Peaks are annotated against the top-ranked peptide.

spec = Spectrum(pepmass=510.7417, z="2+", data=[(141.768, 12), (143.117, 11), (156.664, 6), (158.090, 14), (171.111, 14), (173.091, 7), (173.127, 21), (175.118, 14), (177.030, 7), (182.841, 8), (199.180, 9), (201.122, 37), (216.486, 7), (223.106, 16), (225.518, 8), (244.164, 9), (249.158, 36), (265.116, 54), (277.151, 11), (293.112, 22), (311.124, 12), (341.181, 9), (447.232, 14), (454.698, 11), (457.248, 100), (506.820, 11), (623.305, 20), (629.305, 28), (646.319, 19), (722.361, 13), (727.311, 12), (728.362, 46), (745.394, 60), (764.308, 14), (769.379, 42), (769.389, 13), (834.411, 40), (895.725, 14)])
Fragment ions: 158.090: y1-NH3, 175.118: y1, 265.116: a2, 293.112: b2, 457.248: y4, 629.305: y6, 728.362: y7
Peptide: YEVGDPGQR - 0.98
Chemical formula: C43H65N13O16; Matched intensity: 35%; Source protein: AT-rich interactive domain-containing protein 1A (ARID1A, O14497); Position in protein: 1734-1742; Stretches of unproven order: Y1-E2, G4-D5, P6-Q8

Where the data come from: The biological source of the sample is Homo sapiens. Sample conditions: strain: HCT116; material: cells; treatment: doxorubicin and biotin; dose: doxorubicin 1 µM; biotin 50 µM; time: 24 h; medium: McCoy's 5A with dialyzed FBS; extract: streptavidin enrichment of biotinylated proteins. The peptides result from digestion with trypsin. MS/MS acquired on Q Exactive. Fragments with a clear isotope pattern were recalculated as singly charged ions.